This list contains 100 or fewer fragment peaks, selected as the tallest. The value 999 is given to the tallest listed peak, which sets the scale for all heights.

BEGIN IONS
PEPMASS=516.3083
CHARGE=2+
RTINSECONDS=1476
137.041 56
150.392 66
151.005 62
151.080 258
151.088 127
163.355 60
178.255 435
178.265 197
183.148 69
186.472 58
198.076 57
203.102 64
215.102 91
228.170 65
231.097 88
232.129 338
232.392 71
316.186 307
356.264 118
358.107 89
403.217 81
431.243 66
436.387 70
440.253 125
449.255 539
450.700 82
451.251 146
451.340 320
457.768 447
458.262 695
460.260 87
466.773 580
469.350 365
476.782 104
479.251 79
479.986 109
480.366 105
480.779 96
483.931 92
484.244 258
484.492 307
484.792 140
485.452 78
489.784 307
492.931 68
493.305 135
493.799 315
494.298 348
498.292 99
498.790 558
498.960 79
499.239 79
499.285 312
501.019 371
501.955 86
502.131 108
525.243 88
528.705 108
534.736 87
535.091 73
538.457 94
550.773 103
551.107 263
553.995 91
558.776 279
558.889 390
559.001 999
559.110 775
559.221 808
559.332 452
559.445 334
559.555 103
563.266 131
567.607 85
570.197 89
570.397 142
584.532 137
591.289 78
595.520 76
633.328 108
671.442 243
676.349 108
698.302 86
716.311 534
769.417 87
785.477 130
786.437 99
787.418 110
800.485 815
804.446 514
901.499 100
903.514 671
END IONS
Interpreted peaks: 215.102 is y2-NH3; 228.170 is b2; 232.129 is y2; 316.186 is internal ITT; 356.264 is b3; 449.255 is b8-NH3++; 451.340 is b4-H2O; 457.768 is b8++; 469.350 is b4; 563.266 is y5; 570.397 is b5; 671.442 is b6; 676.349 is y6; 786.437 is y7-H2O; 787.418 is y7-NH3; 800.485 is b7; 804.446 is y7; 903.514 is y8
Best hit: KVKITTENV
Confidence: secure
PTMs: none
Chemical formula: C45H82N12O15
Theoretical neutral mass: 1030.6023 Da
Intensity explained: 27%
Backbone bonds with an ion: 8 of 8
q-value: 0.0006
Protein match: Kelch-like protein 24 (KLHL24, Q6TFL4)

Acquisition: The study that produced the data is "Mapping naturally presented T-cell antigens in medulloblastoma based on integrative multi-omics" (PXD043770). Source species: Homo sapiens. The sample: material: brain tumor tissue; clinical group: medulloblastoma; extract: HLA class I immunoprecipitation (W6/32). Protease: none. MS/MS on Orbitrap Fusion Lumos, fragmentation by CID.